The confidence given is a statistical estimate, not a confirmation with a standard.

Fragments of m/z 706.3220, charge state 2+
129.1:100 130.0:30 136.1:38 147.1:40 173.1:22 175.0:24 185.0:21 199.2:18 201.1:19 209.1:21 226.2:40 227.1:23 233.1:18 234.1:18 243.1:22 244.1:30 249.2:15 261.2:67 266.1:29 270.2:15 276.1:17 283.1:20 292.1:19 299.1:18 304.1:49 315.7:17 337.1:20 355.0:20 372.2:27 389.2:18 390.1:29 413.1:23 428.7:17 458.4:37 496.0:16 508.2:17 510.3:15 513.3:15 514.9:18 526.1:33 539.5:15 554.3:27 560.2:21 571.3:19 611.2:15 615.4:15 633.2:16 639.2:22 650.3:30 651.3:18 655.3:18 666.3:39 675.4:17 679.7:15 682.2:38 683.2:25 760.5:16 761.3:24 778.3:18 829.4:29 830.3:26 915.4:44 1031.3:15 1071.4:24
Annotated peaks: 147.1 y1 +K | 261.2 y2 +N | 390.1 y3 +E | 650.3 y5 +FI | 778.3 y6 +Q | 915.4 y7 +H | 458.4 y7++ | 514.9 y8++ +L | 571.3 y9++ +L | 129.1 y1-H2O | 244.1 y2-NH3 | 372.2 y3-H2O | 243.1 y2-H2O or a2 | 633.2 y5-NH3 or b10++
Best match: S(+79.97)CLLHQFIENK
Confidence in the match: 0.99
Runners-up: none close
Modifications: phosphorylation on S1
Elemental formula: C59H95N16O20PS
Matched intensity: 31%
Species: Mus musculus
Neutral mass: 1410.629 Da

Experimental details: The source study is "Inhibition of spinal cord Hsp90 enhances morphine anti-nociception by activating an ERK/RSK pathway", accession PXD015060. Material from Mus musculus was analysed. Measured on Orbitrap Fusion Lumos. MS2 resolution: low (0.5 m/z tolerance).